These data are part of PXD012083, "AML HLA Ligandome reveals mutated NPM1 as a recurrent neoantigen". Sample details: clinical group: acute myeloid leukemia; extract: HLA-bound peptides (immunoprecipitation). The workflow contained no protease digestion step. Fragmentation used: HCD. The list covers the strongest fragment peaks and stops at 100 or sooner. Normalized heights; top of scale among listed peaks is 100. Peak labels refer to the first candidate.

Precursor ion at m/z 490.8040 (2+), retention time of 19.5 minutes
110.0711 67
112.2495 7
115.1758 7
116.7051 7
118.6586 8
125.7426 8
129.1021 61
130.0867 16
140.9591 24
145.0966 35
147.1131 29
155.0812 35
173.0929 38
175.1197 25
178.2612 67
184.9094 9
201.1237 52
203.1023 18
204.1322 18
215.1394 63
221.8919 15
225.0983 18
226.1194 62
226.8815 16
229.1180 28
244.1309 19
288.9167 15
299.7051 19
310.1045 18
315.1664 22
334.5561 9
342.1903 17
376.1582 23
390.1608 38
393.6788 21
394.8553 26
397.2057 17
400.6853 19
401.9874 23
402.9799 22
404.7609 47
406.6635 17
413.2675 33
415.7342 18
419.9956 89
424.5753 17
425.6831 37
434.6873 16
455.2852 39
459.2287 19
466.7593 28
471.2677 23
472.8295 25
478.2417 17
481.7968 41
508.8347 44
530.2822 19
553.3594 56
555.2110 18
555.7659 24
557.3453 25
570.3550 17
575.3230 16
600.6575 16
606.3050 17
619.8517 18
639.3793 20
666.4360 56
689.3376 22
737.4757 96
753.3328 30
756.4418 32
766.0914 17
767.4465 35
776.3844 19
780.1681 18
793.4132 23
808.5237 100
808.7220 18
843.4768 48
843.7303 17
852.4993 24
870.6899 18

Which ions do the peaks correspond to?
147.1131 (y1+ +K); 553.3594 (y4+ +LRH); 666.4360 (y5+ +L); 737.4757 (y6+ +A); 808.5237 (y7+ +A); 404.7609 (y7++); 455.2852 (y8++ +T); 173.0929 (b2+ +AT); 244.1309 (b3+ +A); 315.1664 (b4+ +A); 129.1021 (y1-H2O+); 130.0867 (y1-NH3+); 155.0812 (b2-H2O+); 226.1194 (b3-H2O+); 145.0966 (a2+); 481.7968 (precursor-H2O++); 110.0711 (H immonium)

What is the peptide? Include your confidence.
ATAALLRHK
Estimated probability: 99%

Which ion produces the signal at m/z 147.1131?
m/z 147.1131 is due to y1+, that is, the last residue (K), charge 1+.

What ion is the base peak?
Assignment for m/z 808.5237: y7+, i.e. the last 7 residues (AALLRHK), charge 1+.

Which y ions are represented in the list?
y1, y4, y5, y6, y7 and y8.